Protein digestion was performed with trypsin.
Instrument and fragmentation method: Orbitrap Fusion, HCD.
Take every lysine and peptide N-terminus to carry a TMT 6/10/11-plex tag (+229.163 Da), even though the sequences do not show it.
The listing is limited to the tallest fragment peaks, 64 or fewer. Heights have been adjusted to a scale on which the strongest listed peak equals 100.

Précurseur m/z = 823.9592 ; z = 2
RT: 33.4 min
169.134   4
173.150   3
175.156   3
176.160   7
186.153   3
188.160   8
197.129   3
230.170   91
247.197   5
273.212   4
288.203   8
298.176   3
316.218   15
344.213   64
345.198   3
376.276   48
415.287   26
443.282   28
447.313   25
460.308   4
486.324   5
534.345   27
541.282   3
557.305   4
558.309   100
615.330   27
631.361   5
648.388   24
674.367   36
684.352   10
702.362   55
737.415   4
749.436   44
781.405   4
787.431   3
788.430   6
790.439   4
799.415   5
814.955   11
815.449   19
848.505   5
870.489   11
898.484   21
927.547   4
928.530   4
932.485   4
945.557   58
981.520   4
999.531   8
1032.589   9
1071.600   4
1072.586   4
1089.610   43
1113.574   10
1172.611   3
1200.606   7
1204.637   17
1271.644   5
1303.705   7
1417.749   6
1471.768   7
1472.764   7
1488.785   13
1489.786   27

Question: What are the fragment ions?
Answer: 376.276 = y1, 447.313 = y2, 534.345 = y3, 648.388 = y4, 749.436 = y5, 848.505 = y6, 945.557 = y7, 1032.589 = y8, 1089.610 = y9, 1204.637 = y10, 1303.705 = y11, 344.213 = b1, 443.282 = b2, 558.309 = b3, 615.330 = b4, 702.362 = b5, 799.415 = b6, 898.484 = b7, 999.531 = b8, 1113.574 = b9, 1200.606 = b10, 1271.644 = b11, 631.361 = y4-NH3, 927.547 = y7-H2O, 928.530 = y7-NH3, 1071.600 = y9-H2O, 1072.586 = y9-NH3, 541.282 = b3-NH3, 684.352 = b5-H2O, 781.405 = b6-H2O, 981.520 = b8-H2O, 316.218 = a1, 415.287 = a2, 674.367 = a5, 870.489 = a7, 1172.611 = a10, 814.955 = precursor-H2O++, 815.449 = precursor-NH3++, 169.134 = internal PV-CO, 197.129 = internal PV, 298.176 = internal PVT, 230.170 = cleaved tag

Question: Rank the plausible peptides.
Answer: {"NVDGSPVTNSAK": 0.99}